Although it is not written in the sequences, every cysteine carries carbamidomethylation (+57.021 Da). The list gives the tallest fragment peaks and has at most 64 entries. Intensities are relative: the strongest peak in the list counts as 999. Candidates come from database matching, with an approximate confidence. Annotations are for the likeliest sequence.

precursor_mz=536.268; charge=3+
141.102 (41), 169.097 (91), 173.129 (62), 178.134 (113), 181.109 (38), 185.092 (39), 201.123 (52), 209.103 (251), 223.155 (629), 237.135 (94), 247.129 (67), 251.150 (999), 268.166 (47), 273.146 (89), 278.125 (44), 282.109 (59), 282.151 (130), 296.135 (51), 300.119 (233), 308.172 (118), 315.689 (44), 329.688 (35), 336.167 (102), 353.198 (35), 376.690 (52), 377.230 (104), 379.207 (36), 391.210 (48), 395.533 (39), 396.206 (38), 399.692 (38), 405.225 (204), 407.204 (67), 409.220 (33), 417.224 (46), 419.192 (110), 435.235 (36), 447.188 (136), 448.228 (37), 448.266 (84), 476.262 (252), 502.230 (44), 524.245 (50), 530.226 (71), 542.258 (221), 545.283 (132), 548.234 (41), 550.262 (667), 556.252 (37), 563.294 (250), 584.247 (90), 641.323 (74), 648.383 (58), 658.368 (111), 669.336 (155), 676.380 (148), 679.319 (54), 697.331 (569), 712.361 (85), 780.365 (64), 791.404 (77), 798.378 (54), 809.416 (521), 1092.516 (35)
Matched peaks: 247.129 y2 +LD, 542.258 y5 +HAS, 641.323 y6 +V, 712.361 y7 +A, 809.416 y8 +P, 251.150 b2 +HL, 435.235 b4 +PS, 550.262 b5 +D, 697.331 b6 +F, 798.378 b7 +T, 399.692 b7 2+, 524.245 y5-H2O, 791.404 y8-H2O, 396.206 y8-H2O 2+, 417.224 b4-H2O, 679.319 b6-H2O, 780.365 b7-H2O, 223.155 a2, 669.336 a6, 141.102 internal-PA-CO, 169.097 internal-PA, 173.129 internal-SL-CO, 181.109 internal-HA-CO, 185.092 internal-PS, 201.123 internal-SL, 209.103 internal-HA, 237.135 internal-VH, 268.166 internal-PAV, 278.125 internal-HAS-H2O, 282.109 internal-PSD-H2O, 296.135 internal-HAS, 300.119 internal-PSD, 308.172 internal-AVH, 379.207 internal-AVHA, 405.225 internal-PAVH, 409.220 internal-HASL, 447.188 internal-PSDF, 476.262 internal-PAVHA, 548.234 internal-PSDFT, 563.294 internal-PAVHAS
Ranking:
* HLPSDFTPAVHASLD, probability 99%
Elemental formula: C72H107N19O23; Theoretical neutral mass: 1605.7787 Da; Intensity explained: 78%; Bond coverage: 9 of 14; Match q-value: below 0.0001; Protein: Hemoglobin subunit alpha (HBA, P01966); Position in protein: 113-127; Organism: Bos taurus; Observed mass: 1605.782 Da

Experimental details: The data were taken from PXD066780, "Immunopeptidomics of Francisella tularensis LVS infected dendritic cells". The samples were not digested with a protease. Data were collected on Q Exactive.